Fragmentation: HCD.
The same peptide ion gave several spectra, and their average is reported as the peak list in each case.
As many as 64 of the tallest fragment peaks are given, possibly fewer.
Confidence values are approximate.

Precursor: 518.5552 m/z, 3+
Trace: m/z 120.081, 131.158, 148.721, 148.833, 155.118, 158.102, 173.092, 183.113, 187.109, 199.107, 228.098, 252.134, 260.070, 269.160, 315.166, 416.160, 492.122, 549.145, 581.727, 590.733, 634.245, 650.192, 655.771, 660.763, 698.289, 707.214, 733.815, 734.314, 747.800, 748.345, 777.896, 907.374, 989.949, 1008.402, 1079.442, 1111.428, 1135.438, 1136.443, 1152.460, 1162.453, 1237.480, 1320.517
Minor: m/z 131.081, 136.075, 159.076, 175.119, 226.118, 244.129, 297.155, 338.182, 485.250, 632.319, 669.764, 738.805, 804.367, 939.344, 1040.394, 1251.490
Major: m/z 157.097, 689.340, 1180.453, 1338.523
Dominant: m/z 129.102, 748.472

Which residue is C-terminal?
Arginine [R].

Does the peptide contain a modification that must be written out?
Yes, the peptide bears carbamidomethylation on C5.

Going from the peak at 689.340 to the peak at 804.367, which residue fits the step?
gap=115.027; residue=aspartate (D); residue mass=115.027

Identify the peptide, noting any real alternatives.
GVSAC[Carbamidomethyl]ATCDGFFYR, probability 99%

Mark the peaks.
a2: 129.102
b2: 157.097
y5: 689.340
y6: 804.367
y3: 485.250
y1: 175.119
b3: 244.129
y2: 338.182
b3-H2O: 226.118
int SA-CO: 131.081
b4-H2O: 297.155
int SA: 159.076
y4: 632.319
imm. Y: 136.075
imm. F: 120.081
int VS: 187.109
b2+i: 158.102
int AT: 173.092
y7: 907.374
b4: 315.166
y11²⁺: 655.771

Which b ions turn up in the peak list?
b2, b3 and b4.